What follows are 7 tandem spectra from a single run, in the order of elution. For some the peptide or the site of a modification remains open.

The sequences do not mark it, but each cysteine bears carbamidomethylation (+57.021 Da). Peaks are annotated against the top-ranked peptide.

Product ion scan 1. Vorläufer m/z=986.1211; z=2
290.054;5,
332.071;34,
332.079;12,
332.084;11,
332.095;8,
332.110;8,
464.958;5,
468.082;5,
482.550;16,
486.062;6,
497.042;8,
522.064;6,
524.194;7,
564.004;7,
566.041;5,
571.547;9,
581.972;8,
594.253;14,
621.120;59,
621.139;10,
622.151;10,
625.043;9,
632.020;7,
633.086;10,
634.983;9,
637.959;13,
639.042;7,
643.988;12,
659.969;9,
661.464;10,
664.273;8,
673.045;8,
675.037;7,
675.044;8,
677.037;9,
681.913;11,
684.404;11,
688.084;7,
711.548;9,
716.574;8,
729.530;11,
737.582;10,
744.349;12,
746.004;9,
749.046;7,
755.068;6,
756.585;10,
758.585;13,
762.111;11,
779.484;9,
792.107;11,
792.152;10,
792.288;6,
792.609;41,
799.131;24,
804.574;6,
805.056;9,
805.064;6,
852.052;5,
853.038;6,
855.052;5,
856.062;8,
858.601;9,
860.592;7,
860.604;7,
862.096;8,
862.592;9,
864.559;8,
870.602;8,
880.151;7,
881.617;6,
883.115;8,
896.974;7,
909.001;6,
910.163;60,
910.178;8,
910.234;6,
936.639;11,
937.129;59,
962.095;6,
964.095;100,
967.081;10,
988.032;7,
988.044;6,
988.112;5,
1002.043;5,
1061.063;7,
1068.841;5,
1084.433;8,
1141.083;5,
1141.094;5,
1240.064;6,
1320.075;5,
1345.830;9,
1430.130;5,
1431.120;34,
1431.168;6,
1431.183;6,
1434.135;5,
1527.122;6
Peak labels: none made
Candidate sequences: none found

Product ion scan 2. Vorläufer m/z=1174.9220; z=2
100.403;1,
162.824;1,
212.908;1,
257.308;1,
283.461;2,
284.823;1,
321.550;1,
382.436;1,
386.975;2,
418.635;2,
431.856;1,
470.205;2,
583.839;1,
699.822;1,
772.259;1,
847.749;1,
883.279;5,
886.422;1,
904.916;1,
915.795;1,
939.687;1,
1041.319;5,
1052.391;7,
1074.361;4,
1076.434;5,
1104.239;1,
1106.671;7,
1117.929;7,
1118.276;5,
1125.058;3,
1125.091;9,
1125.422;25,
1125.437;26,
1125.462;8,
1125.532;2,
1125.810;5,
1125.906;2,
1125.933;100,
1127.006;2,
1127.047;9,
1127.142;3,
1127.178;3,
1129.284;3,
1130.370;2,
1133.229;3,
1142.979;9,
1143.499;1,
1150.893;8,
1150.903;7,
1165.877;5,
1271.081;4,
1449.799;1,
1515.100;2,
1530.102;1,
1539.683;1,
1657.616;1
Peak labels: none made
Candidate sequences: no reliable match

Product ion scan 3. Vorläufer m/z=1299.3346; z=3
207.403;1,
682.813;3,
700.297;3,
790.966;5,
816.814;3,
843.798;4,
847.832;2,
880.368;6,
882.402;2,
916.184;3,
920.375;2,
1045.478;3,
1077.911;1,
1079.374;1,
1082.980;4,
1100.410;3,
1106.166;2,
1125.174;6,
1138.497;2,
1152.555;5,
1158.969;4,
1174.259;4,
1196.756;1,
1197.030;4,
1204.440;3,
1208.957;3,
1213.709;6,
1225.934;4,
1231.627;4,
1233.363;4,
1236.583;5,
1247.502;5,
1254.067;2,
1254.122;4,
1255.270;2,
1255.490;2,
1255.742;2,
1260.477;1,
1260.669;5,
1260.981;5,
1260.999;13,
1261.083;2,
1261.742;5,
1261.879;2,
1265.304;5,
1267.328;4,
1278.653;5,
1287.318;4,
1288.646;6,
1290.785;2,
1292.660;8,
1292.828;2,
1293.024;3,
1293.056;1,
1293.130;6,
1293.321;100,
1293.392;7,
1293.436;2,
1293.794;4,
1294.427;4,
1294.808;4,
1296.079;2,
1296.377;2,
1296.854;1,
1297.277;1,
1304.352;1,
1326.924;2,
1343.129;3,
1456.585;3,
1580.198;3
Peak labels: none made
Candidate sequences: not identified

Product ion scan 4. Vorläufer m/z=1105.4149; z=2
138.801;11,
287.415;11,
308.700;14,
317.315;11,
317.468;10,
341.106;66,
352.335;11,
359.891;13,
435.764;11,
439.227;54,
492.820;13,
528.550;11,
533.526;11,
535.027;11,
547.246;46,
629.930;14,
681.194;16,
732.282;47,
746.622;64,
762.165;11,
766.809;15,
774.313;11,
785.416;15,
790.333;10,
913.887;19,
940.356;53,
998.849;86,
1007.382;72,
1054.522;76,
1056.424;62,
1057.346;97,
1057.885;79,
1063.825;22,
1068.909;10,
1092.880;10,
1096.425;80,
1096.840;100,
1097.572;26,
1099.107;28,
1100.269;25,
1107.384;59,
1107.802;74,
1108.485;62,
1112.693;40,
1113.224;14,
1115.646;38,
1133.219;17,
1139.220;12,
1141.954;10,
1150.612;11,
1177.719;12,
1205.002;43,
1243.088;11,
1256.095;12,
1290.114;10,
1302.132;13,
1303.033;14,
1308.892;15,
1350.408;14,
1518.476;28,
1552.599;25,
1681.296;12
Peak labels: none made
Candidate sequences: no reliable match

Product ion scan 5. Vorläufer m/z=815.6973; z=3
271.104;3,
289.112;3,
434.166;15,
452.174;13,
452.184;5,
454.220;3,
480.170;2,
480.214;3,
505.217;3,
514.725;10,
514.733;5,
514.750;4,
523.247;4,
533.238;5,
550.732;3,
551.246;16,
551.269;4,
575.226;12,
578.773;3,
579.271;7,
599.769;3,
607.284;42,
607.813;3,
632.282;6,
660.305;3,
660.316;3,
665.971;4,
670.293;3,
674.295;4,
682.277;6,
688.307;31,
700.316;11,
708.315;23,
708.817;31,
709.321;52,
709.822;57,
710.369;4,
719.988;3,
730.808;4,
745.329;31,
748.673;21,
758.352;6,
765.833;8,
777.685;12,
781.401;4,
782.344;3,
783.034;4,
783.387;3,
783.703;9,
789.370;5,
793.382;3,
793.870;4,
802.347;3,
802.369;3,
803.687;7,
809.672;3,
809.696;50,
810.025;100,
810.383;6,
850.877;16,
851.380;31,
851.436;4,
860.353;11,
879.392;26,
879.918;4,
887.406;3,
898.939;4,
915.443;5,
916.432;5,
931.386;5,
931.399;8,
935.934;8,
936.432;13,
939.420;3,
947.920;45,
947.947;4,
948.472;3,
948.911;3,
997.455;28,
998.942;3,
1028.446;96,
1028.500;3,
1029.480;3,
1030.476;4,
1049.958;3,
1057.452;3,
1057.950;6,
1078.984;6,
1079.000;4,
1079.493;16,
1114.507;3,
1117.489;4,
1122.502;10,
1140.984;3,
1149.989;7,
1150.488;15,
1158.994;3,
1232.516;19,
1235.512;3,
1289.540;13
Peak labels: none made
Candidate sequences: no reliable match

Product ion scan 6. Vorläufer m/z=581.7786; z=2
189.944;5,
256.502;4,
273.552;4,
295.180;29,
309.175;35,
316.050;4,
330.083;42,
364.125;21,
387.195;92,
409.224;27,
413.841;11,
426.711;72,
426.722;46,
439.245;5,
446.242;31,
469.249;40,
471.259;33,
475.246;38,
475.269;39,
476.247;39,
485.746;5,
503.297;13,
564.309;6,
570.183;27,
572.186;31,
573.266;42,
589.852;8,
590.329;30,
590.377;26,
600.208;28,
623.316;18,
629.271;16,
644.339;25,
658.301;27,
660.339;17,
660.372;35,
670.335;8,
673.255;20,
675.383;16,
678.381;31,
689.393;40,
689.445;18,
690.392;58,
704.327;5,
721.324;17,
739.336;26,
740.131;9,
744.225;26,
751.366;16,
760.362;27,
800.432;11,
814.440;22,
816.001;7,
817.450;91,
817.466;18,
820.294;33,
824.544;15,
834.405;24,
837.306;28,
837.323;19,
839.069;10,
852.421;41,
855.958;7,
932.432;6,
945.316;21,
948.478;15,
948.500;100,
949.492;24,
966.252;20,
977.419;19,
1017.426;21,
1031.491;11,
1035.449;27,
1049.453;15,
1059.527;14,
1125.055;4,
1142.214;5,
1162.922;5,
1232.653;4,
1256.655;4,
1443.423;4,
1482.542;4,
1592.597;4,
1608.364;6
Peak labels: 387.195 = y3; 426.711 = y8-H3PO4++; 476.247 = y9-H3PO4++; 573.266 = y5; 678.381 = b7-H3PO4; 739.336 = y7-H3PO4; 820.294 = y7-NH3; 837.306 = y7; 852.421 = y8-H3PO4; 1049.453 = y9
Candidate sequences:
1) LVLS[Phospho]PDAPDR, 85%
Error: -0.4 ppm; Bonds covered: 4 of 9; Species: Homo sapiens
Probably mixed in: LTMQVSSLQR (2+), giving 503.297 = y4; 590.329 = y5; 660.339 = b6; 689.393 = y6; 817.450 = y7

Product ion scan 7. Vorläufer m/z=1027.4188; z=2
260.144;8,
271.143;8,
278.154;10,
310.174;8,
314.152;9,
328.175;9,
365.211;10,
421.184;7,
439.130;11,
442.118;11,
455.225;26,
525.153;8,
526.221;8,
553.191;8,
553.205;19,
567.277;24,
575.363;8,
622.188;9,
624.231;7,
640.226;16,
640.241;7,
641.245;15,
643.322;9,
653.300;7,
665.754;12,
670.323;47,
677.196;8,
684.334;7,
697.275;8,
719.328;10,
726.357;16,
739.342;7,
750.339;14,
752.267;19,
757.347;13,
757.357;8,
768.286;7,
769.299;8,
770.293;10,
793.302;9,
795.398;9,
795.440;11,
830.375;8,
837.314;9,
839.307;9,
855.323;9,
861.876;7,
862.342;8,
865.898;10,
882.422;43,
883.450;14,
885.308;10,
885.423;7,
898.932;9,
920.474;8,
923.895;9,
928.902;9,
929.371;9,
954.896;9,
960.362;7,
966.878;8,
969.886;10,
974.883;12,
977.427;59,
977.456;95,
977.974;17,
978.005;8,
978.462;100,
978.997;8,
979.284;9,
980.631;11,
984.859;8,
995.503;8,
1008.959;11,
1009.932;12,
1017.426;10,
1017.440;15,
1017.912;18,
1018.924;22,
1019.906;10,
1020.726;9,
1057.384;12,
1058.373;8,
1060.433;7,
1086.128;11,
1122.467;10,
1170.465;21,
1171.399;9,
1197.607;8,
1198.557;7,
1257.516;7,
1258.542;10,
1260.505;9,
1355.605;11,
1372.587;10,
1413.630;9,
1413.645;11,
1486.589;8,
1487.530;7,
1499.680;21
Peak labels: none made
Candidate sequences: unknown

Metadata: Sample organism: Homo sapiens. HEK293T cells expressing GFP-fused SRC kinase domain variants were compared with GFP-only control cells. Phosphopeptides were enriched and analysed by phosphoproteomics to study the effects of the variants. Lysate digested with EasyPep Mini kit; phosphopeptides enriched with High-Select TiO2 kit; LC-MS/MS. The sample: strain: HEK293T; material: cell lysate; extract: TiO2 phosphopeptide enrichment. Protein digestion was performed with trypsin.